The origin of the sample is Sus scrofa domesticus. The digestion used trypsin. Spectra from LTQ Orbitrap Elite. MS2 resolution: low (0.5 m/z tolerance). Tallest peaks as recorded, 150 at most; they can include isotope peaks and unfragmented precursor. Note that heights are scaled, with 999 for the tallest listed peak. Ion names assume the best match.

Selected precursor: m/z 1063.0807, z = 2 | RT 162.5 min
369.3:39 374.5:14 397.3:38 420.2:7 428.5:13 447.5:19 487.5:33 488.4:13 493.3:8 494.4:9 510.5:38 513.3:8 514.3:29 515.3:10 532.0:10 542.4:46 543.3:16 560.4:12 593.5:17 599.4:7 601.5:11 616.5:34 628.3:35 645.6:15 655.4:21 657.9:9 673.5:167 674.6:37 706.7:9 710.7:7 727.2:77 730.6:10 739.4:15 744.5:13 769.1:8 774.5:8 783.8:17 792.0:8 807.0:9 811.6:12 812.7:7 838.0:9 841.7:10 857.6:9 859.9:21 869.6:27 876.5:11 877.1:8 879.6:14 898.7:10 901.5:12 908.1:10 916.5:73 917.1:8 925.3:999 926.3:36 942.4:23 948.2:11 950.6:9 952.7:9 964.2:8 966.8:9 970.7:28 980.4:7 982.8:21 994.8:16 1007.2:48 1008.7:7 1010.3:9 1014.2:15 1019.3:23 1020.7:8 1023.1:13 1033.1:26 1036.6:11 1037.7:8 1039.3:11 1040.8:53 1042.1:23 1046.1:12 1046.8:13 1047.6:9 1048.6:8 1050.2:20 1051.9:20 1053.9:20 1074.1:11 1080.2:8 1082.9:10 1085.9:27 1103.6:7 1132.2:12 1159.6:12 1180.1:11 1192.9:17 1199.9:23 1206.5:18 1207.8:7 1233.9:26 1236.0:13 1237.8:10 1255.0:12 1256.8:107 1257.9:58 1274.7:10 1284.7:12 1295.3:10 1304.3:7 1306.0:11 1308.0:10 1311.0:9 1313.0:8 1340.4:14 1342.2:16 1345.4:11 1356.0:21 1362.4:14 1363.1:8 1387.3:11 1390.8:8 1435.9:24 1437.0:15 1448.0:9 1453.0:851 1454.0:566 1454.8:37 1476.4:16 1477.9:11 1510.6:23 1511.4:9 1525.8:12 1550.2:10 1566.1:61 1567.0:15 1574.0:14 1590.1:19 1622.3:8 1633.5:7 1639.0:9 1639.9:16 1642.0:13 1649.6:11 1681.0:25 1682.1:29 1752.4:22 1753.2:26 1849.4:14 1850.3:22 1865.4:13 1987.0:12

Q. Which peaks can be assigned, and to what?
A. 487.5 [y4], 616.5 [y5], 970.7 [y8], 1085.9 [y9], 1199.9 [y10], 1256.8 [y11], 1356.0 [y12], 1453.0 [y13], 727.2 [y13^2+], 1566.1 [y14], 1681.0 [y15], 925.3 [y17^2+], 673.5 [b6], 869.6 [b8], 1040.8 [b10], 1435.9 [y13-17], 542.4 [b5-18], 655.4 [b6-18], 488.4 [y4 isotope], 543.3 [b5-18 isotope], 674.6 [b6 isotope], 1257.9 [y11 isotope], 1437.0 [y13-17 isotope], 1454.0 [y13 isotope], 1567.0 [y14 isotope], 1682.1 [y15 isotope]

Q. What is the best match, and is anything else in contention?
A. LYPADIPVGNDQLLEILNK
Conf.: 0.99

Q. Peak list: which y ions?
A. y4, y5, y8, y9, y10, y11, y12, y13, y14, y15 and y17.

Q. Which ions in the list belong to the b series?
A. b6, b8 and b10.

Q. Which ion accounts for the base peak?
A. The annotation at m/z 925.3 is y17^2+, which stands for the last 17 residues (PADIPVGNDQLLEILNK), charge 2+.

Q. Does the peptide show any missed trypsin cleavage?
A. No missed cleavages.